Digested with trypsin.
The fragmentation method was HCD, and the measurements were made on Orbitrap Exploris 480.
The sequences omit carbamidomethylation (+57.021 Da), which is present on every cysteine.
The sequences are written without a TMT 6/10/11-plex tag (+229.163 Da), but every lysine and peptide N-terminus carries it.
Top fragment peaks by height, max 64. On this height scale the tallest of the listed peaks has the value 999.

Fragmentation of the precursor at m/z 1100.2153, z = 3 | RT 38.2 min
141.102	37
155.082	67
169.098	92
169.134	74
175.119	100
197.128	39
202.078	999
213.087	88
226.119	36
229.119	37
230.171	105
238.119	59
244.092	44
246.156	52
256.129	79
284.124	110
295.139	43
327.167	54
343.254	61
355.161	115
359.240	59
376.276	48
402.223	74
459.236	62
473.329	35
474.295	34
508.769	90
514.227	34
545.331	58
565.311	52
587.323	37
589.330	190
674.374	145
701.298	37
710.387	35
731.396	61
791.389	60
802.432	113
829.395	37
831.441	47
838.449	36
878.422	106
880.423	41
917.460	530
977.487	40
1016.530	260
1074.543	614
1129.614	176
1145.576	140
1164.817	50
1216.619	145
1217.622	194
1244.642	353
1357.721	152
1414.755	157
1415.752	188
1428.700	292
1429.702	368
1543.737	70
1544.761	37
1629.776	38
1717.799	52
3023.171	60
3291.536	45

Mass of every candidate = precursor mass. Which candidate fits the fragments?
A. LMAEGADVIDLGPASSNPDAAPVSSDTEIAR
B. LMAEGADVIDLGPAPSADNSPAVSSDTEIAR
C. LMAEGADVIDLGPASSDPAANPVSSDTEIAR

Answer: A
Matches among the b and y ions: 24 for A, 20 for B and 21 for C.

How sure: 99%
Explained peaks: 175.119 = y1, 246.156 = y2, 359.240 = y3, 589.330 = y5, 791.389 = y7, 878.422 = y8, 977.487 = y9, 1074.543 = y10, 1145.576 = y11, 1216.619 = y12, 1428.700 = y14, 1629.776 = y16, 343.254 = b1, 474.295 = b2, 545.331 = b3, 674.374 = b4, 731.396 = b5, 802.432 = b6, 917.460 = b7, 1016.530 = b8, 1129.614 = b9, 1244.642 = b10, 1357.721 = b11, 1414.755 = b12, 141.102 = internal-PA-CO, 155.082 = internal-GP, 169.098 = internal-PA, 169.134 = internal-PV-CO, 197.128 = internal-PV, 213.087 = internal-PD, 226.119 = internal-GPA, 229.119 = internal-ID, 238.119 = internal-PAS-H2O, 244.092 = internal-GAD, 256.129 = internal-PAS, 284.124 = internal-PDA, 355.161 = internal-PDAA, 230.171 = intact tag, 1217.622 = y12 13C, 1415.752 = b12 13C, 1429.702 = y14 13C